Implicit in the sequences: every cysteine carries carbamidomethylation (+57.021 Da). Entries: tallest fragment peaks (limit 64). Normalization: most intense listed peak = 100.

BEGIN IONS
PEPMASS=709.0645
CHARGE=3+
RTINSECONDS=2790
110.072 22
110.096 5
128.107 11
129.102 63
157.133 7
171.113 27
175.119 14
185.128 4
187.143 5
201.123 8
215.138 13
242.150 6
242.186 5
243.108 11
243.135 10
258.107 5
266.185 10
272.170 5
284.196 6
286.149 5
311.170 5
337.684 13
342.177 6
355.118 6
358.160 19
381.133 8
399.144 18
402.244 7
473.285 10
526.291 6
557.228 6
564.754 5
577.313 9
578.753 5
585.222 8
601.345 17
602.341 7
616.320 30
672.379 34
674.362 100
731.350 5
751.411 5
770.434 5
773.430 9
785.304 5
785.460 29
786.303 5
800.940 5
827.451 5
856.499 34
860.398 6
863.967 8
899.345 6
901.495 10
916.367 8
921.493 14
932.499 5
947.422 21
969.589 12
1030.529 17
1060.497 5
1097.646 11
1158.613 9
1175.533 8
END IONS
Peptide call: [Acetyl]-LKNQVTQLKEQVPGFTPR
Estimated probability: 0.85
Alternative assignments: none found
PTMs: acetylation on the N-terminus
Error: +1.2 ppm
Cleavages seen: 10 of 17
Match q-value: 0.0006
Stretches of unproven order: L1-K2, N3-Q4, V5-L8, G14-T16
Marked peaks: a1 at 128.11, y1 at 175.12, b2-18 at 266.19, y2 at 272.17, b2 at 284.20, y6^2+ at 337.68, NQV internal at 342.18, b4 at 526.29, y5 at 577.31, y6 at 674.36, y7 at 773.43, y8 at 901.50, y16^2+ at 921.49, y9 at 1030.53, y10 at 1158.61

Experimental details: Sample origin: Homo sapiens. Conditions of this sample: run type: fraction series; material: kidney cortex biopsy, pooled; fraction: gel slice 07. The digest was prepared with trypsin. Recorded on Q Exactive HF.